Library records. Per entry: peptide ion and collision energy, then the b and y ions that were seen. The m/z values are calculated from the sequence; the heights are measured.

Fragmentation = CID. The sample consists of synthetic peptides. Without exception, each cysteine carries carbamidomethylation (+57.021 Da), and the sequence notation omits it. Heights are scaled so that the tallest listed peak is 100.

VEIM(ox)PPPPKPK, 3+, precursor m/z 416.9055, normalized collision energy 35
229.1183 26 b2
244.1656 4 y2
332.2130 3 y6(2+)
342.2024 6 b3
372.2605 6 y3
380.7394 31 y7(2+)
454.2571 10 y8(2+)
469.3133 10 y4
489.2378 7 b4
510.7992 100 y9(2+)
566.3661 22 y5
575.3204 19 y10(2+)
586.2905 4 b5
663.4188 3 y6
683.3433 3 b6
760.4716 25 y7

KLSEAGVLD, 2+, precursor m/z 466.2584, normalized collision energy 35
134.0448 4 y1
229.6341 2 b4(2+)
242.1863 5 b2
247.1288 46 y2
329.2183 3 b3
343.1976 5 b7(2+)
346.1973 2 y3
399.7396 54 b8(2+)
403.2187 6 y4
458.2609 9 b4
474.2558 6 y5
529.2980 10 b5
586.3195 4 b6
603.2985 3 y6
685.3879 100 b7
690.3304 5 y7
798.4720 69 b8

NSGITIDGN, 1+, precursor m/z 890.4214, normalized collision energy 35
259.1037 6 b3
305.1092 6 y3
372.1878 27 b4
418.1932 9 y4
473.2354 26 b5
519.2409 84 y5
586.3195 72 b6
632.3250 10 y6
689.3464 49 y7
701.3464 100 b7
758.3679 37 b8
776.3785 41 y8

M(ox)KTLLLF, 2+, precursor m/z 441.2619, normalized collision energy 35
166.0863 57 y1
276.1376 3 b2
279.1703 27 y2
358.7224 29 b6(2+)
367.7442 1 y6(2+)
392.2544 4 y3
490.2694 4 b4
603.3535 36 b5
606.3861 3 y5
716.4375 100 b6
734.4811 1 y6

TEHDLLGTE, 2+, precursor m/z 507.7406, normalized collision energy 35
148.0604 21 y1
231.0975 7 b2
242.0953 1 b4(2+)
249.1081 25 y2
306.1296 48 y3
355.1794 5 b6(2+)
368.1565 8 b3
383.6901 4 b7(2+)
419.2137 33 y4
434.2140 26 b8(2+)
457.2167 8 y8(2+)
483.1834 11 b4
532.2977 4 y5
596.2675 23 b5
647.3246 14 y6
709.3515 100 b6
766.3730 30 b7
784.3835 5 y7
867.4207 73 b8

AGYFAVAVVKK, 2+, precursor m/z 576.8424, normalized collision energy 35
272.6945 37 y5(2+)
275.2078 9 y2
292.1292 22 b3
357.7473 2 y7(2+)
374.2762 12 y3
431.2815 28 y8(2+)
439.1976 14 b4
473.3446 20 y4
503.7896 9 b10(2+)
510.2347 65 b5
512.8131 62 y9(2+)
541.3239 51 y10(2+)
544.3817 68 y5
609.3031 14 b6
643.4501 65 y6
680.3402 14 b7
714.4872 100 y7
779.4086 23 b8
861.5557 58 y8
878.4771 15 b9
1006.5720 3 b10
1024.6190 6 y9

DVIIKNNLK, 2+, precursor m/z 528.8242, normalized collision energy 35
215.1026 20 b2
260.1969 2 y2
328.1867 24 b3
342.2080 2 b6(2+)
365.2345 8 y6(2+)
374.2398 2 y3
399.2294 1 b7(2+)
421.7766 100 y7(2+)
441.2708 6 b4
455.7715 1 b8(2+)
471.3108 45 y8(2+)
488.2827 21 y4
616.3777 51 y5
683.4086 1 b6
729.4617 62 y6
797.4516 5 b7
842.5458 23 y7
910.5356 6 b8